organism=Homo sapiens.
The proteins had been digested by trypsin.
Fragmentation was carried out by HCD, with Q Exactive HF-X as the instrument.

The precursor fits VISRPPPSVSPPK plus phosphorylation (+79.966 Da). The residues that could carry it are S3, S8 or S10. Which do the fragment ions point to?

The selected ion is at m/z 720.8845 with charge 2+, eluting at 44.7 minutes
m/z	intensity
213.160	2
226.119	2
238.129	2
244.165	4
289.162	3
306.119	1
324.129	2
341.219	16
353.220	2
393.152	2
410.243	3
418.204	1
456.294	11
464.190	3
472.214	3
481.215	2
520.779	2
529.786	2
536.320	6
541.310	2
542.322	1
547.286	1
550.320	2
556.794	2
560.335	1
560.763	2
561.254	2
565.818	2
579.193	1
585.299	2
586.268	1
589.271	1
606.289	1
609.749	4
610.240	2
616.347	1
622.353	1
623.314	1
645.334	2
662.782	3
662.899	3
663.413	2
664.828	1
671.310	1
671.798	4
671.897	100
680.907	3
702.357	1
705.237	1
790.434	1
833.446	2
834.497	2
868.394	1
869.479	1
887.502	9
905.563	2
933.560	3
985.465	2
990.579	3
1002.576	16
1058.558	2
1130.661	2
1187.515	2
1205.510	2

It is S10, and not S8, that fits b8 at 834.497 and b9 at 933.560. The site that agrees with b4 at 456.294, b8 at 834.497 and b9 at 933.560 is S10 and not S3. Site: S10. Peptide: VISRPPPSVS[Phospho]PPK.

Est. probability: 99%
Peak labels: 244.165: y2, 341.219: y3, 985.465: y9, 213.160: b2, 456.294: b4, 834.497: b8, 933.560: b9, 410.243: y4-H3PO4, 589.271: y5-H2O, 790.434: y8-H3PO4, 887.502: y9-H3PO4, 565.818: y11-H3PO4++, 606.289: y11-NH3++, 622.353: y12-H3PO4++, 536.320: b5-NH3, 1002.576: b10-H3PO4, 550.320: b11-H3PO4++, 905.563: a9, 671.897: precursor-H3PO4++